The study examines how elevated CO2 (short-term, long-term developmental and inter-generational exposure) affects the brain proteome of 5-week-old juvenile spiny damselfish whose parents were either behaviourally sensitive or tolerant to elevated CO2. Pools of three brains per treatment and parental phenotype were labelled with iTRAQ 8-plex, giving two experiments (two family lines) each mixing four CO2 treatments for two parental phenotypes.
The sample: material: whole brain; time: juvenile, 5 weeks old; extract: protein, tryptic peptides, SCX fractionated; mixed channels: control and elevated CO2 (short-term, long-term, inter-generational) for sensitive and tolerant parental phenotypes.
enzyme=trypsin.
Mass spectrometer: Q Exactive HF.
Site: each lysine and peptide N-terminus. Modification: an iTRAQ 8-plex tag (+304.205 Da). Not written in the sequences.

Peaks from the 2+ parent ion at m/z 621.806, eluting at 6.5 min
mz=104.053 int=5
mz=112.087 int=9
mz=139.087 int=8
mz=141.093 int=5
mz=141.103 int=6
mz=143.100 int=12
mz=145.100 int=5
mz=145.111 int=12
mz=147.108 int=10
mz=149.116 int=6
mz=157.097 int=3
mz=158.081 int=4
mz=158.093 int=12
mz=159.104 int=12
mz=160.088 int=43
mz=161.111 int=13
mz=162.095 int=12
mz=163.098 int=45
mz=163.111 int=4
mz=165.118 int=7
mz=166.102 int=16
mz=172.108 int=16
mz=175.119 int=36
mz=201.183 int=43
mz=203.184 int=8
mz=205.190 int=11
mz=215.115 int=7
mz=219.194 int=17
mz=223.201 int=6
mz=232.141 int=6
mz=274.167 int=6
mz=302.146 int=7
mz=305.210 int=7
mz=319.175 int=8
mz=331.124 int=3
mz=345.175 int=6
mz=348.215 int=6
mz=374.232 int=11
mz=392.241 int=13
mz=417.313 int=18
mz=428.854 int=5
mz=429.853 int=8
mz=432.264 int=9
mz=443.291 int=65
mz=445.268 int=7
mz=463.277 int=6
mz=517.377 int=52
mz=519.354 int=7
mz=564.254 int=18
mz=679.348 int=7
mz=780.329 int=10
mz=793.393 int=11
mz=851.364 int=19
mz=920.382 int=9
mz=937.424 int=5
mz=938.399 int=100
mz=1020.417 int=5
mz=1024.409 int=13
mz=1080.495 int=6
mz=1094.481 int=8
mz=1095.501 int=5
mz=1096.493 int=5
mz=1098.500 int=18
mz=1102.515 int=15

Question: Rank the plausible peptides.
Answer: SASENMSGR 99%

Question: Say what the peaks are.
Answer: 175.119 (y1+) | 232.141 (y2+) | 319.175 (y3+) | 564.254 (y5+) | 780.329 (y7+) | 851.364 (y8+) | 392.241 (b1+) | 463.277 (b2+) | 679.348 (b4+) | 793.393 (b5+) | 158.093 (y1-NH3+) | 215.115 (y2-NH3+) | 302.146 (y3-NH3+) | 445.268 (b2-H2O+) | 104.053 (imm M) | 112.087 (imm R-NH3) | 305.210 (intact tag)

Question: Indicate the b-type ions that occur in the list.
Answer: b1, b2, b4 and b5.